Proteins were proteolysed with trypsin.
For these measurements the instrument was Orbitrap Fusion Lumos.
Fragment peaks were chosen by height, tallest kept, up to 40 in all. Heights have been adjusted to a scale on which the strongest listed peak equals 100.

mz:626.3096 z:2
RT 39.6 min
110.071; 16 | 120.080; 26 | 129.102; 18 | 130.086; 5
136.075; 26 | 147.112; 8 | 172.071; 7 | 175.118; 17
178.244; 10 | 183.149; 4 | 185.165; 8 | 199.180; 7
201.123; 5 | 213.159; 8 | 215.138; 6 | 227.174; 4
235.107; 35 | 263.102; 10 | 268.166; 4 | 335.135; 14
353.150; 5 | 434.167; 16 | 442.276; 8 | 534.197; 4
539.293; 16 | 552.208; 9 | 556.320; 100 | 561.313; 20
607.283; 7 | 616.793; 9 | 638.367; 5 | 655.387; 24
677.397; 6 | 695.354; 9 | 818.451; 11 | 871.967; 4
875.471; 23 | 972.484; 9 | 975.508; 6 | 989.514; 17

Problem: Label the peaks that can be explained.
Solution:
imm(F) 120.080
imm(Y) 136.075
internal NG 172.071
a2 235.107
b2 263.102
internal PGI 268.166
internal NGY 335.135
b4 434.167
y5-NH3 539.293
y5 556.320
y6-NH3 638.367
y6 655.387
y7 818.451
y8 875.471
y9-NH3 972.484
y9 989.514

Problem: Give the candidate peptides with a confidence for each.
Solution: DFNGYVPGIRN - 0.99